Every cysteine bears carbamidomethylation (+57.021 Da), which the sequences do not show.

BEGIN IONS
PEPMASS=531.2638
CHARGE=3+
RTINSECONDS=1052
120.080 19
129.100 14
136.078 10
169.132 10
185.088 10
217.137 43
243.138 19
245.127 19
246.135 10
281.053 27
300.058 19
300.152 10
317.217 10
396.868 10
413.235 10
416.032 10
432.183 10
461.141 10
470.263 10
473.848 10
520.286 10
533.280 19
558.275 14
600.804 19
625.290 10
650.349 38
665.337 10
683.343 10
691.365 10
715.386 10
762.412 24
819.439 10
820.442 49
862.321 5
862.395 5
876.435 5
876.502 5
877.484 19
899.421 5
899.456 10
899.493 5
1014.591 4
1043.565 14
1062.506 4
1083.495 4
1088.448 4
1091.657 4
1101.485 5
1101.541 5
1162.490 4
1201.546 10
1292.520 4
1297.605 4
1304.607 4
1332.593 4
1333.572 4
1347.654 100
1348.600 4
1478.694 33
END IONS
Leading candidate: IMFVDSHASASEGLK, 99%
Mods: none
Chemical formula: C69H110N18O23S
Calculated mass: 1590.7712 Da
Error: -1.0 ppm
Cleavages seen: 8 of 14
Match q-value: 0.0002
Observed mass: 1590.770 Da
Order taken from the database: V4-S6, S9-E12, L14-K15
Identified fragments: 1347.654 is y(13)+, 217.137 is a(2)+, 1478.694 is y(14)+, 762.412 is y(8)+, 120.080 is imm F, 600.804 is y(12)++, 899.456 is y(9)+, 317.217 is y(3)+, 665.337 is y(13)-H2O++, 691.365 is y(7)+, 1083.495 is y(11)-H2O+, 1332.593 is b(13)+

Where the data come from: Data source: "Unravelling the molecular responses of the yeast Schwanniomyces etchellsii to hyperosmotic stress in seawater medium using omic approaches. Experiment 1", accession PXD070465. Experimental condition: organism: Schwanniomyces etchellsii; strain: CECT 11406; material: yeast cells. Proteins were proteolysed with trypsin. The mass spectrometer was TripleTOF 6600+.